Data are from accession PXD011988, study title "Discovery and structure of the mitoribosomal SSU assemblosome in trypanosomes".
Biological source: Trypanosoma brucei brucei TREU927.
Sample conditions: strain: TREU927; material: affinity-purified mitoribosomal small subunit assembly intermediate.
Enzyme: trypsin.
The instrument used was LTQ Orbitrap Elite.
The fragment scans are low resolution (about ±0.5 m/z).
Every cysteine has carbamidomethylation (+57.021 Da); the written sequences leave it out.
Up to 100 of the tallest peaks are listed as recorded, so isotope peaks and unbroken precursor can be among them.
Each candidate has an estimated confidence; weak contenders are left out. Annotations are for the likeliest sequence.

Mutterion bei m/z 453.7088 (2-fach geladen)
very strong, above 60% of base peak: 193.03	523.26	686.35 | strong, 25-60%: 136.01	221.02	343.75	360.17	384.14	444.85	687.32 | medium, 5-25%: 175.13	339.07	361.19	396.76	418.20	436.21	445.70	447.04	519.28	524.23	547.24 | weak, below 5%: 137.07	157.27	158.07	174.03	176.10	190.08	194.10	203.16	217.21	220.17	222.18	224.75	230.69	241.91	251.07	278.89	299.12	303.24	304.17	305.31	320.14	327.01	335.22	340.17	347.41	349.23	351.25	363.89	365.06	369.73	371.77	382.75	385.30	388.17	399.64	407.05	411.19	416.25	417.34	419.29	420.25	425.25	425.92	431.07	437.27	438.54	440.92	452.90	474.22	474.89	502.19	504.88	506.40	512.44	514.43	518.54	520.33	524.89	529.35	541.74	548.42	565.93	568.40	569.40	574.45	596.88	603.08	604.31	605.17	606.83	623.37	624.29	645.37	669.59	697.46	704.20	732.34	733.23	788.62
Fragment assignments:
- y1 +R, 175.13
- y2 +Q, 303.24
- y3 +G, 360.17
- y4 +Y, 523.26
- y5 +Y, 686.35
- y5++, 343.75
- y6++ +Y, 425.25
- b2 +GY, 221.02
- b3 +Y, 384.14
- b4 +Y, 547.24
- b5 +G, 604.31
- b6 +Q, 732.34
- a2, 193.03
- precursor-H2O++, 444.85
- imm. Y, 136.01
- y3 isotope, 361.19
- b3 isotope, 385.30
- y4 isotope, 524.23
- b4 isotope, 548.42
- b5 isotope, 605.17
- y5 isotope, 687.32
What it could be:
1) GYYYGQR [secure]
Elemental formula: C42H55N11O12 | Precursor mass error: -0.1 ppm | Matched intensity: 76% | Source protein: Uncharacterized protein (Tb08.5H5.480, Q57UJ2) | Location: 107-113 | Taxon: Trypanosoma brucei | Residues whose order the peaks leave open: none